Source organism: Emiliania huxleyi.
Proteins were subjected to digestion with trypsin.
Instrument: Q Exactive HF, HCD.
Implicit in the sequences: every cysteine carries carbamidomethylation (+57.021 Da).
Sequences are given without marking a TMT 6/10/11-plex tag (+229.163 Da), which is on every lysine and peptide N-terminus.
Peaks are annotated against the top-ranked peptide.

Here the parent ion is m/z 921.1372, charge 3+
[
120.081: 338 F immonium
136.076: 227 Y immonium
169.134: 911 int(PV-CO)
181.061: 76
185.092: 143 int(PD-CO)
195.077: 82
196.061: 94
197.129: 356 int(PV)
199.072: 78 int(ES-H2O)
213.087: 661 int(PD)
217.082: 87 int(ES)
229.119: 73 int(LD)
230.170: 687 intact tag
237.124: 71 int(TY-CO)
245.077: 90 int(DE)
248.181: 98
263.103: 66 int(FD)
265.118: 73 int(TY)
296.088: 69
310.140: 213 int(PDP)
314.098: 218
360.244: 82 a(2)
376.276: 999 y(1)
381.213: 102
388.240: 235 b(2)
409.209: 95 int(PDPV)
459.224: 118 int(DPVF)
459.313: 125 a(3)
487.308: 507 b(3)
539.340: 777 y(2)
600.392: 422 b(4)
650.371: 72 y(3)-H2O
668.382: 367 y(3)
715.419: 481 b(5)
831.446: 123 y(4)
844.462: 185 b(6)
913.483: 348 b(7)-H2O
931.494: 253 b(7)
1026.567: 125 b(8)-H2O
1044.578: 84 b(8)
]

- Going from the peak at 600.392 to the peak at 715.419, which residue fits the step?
  The distance between the peaks is 115.027, which fits the residue mass of aspartate (D), 115.027.

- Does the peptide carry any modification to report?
  No modification to report.

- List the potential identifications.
  1. GTVLDESLPDPVFDDTYEYK	firm

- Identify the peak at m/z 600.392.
  At m/z 600.392 the ion is b(4), which denotes the first 4 residues (GTVL), charge 1+.

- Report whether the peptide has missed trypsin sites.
  There are none.

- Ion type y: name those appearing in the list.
  y1, y2, y3 and y4.

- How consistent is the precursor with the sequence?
  The computed m/z is 921.1335; the error is therefore +4.0 ppm.